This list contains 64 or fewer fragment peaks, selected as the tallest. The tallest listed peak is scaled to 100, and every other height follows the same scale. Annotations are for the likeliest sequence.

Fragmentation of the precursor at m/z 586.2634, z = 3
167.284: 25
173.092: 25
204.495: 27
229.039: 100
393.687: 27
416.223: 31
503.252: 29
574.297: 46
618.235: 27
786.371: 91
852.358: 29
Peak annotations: 393.687 = y8++, 416.223 = y4, 503.252 = y5, 574.297 = y6, 786.371 = y8, 852.358 = b9-H2O
Putative IDs: {"HGSLSADDSTPDASPGSR": 0.60}
Neutral mass: 1755.768 Da

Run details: The specimen is from Homo sapiens. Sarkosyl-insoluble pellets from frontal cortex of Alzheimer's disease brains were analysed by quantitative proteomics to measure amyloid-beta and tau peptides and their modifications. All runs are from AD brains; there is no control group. Sample conditions: material: frontal cortex; clinical group: Alzheimer's disease. Proteolysis was carried out with trypsin. MS/MS on Orbitrap Eclipse, fragmentation by HCD.